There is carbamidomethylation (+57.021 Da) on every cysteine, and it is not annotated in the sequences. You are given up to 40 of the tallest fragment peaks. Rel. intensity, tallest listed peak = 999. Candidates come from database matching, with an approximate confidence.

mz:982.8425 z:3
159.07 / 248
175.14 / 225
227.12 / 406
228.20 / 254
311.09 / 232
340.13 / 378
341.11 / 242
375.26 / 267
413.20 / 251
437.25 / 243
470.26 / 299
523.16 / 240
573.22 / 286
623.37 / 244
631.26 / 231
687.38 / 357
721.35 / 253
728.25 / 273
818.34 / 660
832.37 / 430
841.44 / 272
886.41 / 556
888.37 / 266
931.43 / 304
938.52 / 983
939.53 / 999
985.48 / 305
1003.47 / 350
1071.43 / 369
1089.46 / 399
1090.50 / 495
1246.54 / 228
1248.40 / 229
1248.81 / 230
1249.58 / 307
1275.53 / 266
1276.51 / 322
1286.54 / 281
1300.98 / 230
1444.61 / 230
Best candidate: RGDVTSAMLASWVSQASFNPPGVTVAVAK
Reliability: very likely
PTMs: none
Molecular formula: C130H208N36O40S
Monoisotopic mass: 2945.5069 Da
Mass error: -0.4 ppm
Bond coverage: 8 of 28
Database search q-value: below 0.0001
Protein match: Flavin reductase-like, FMN-binding (Tery_0770, Q117X8)
Residues: 441-469
Measured neutral mass: 2945.506 Da
Residues whose order the peaks leave open: R1-M8, A10-S11, V13-A16, S17-N19, P21-G22, V23-K29
Peak assignments:
159.07: W immonium
311.09: b3-H2O
470.26: y5-NH3
687.38: y7
818.34: b8
841.44: y9
931.43: b9
938.52: y10
1071.43: b11-H2O
1089.46: b11
1275.53: b12
1286.54: y13
1444.61: b14-NH3

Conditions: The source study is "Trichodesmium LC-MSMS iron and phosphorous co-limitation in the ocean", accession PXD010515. Source species: Trichodesmium erythraeum IMS101. The sample: strain: IMS101. For digestion, trypsin was used. Measured on Orbitrap Fusion. Fragment m/z values are accurate only to about 0.5.